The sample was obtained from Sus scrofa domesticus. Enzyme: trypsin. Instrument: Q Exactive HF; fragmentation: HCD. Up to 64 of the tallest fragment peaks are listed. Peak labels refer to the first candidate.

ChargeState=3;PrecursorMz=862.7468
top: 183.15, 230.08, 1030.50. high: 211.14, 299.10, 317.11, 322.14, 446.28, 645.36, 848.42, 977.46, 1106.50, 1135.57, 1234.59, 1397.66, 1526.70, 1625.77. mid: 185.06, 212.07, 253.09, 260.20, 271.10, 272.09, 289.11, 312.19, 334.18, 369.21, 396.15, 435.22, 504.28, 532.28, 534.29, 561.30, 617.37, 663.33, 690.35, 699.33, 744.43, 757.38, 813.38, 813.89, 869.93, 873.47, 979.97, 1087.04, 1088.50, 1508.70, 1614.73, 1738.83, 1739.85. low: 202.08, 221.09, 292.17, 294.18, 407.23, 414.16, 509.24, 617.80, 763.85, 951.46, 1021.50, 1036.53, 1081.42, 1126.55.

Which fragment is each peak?
y2+ (260.20); y3+ (446.28); y4+ (561.30); y5+ (690.35); y7+ (848.42); y8+ (977.46); y9+ (1106.50); y10+ (1234.59); y10++ (617.80); y11+ (1397.66); y11++ (699.33); y12+ (1526.70); y12++ (763.85); y13+ (1625.77); y13++ (813.38); y14++ (869.93); y15++ (951.46); y16++ (979.97); y17++ (1030.50); y18++ (1087.04); y19++ (1135.57); b3+ (230.08); b4+ (317.11); b5+ (414.16); b16+ (1738.83); y9-H2O+ (1088.50); y12-H2O+ (1508.70); y17-H2O++ (1021.50); y19-H2O++ (1126.55); b3-H2O+ (212.07); b4-H2O+ (299.10); b5-H2O+ (396.15); b6-H2O+ (509.24); a3+ (202.08); a4+ (289.11); int(PI-CO) (183.15); int(PI) (211.14); int(GY) (221.09); int(YK) (292.17); int(PIT-H2O) (294.18); int(PIT) (312.19); int(TGY) (322.14); int(GYL) (334.18); int(PITG) (369.21); int(ITGY) (435.22); int(PITGY) (532.28); int(PITGYL) (645.36); y13++ iso1 (813.89)

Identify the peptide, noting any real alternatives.
DGGSPITGYLVEYKEEGTEDWIK
Confidence in the match: almost certain

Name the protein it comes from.
Titin (A0A480SN35), residues 12211 to 12233 (not unique: other genes encoding it, 19).

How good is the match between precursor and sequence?
The theoretical m/z is 862.7464, which gives an error of +0.5 ppm.

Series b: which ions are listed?
b3, b4, b5 and b16.